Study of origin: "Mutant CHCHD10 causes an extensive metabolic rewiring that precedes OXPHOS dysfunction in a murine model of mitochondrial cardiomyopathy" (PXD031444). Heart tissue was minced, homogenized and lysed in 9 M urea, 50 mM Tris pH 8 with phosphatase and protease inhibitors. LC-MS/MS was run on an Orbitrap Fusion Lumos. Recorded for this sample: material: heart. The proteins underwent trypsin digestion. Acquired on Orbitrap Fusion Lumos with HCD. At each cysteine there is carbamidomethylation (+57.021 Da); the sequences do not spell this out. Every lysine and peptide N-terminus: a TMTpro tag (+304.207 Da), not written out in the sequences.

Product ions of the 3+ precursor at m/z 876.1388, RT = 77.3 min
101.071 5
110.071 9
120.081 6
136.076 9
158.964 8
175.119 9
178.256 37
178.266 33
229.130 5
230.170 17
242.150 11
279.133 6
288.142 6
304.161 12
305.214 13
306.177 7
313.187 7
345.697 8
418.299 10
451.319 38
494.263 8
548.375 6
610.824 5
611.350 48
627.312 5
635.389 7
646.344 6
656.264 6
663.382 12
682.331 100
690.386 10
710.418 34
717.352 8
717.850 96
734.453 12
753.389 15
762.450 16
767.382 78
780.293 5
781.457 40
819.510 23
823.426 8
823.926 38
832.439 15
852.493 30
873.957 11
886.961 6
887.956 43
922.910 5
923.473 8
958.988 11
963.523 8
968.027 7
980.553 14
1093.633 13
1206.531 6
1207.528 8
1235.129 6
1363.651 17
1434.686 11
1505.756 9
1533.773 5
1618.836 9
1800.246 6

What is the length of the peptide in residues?
Peptide length = 19 residues.

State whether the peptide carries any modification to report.
No, none.

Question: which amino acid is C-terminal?
Lysine (K).

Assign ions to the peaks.
  101.07 imm. Q
  120.08 imm. F
  242.15 internal-LQ
  305.21 whole tag
  306.18 y(2)^2
  313.19 internal-LQA
  345.70 b(3)^2
  451.32 y(1)
  494.26 b(6)^2
  611.35 y(2)
  646.34 y(16)^3
  682.33 b(10)^2
  690.39 b(3)
  710.42 y(3)
  717.85 b(11)^2
  767.38 b(12)^2
  781.46 y(4)
  823.93 b(13)^2
  852.49 y(5)
  887.96 b(14)^2
  923.47 b(15)^2
  958.99 b(16)^2
  963.52 y(6)-NH3
  980.55 y(6)
  1093.63 y(7)
  1363.65 b(10)
  1434.69 b(11)
  1505.76 a(12)
  1533.77 b(12)

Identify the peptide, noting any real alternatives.
NRDAPEGGFDAVLQAAVCK (99%)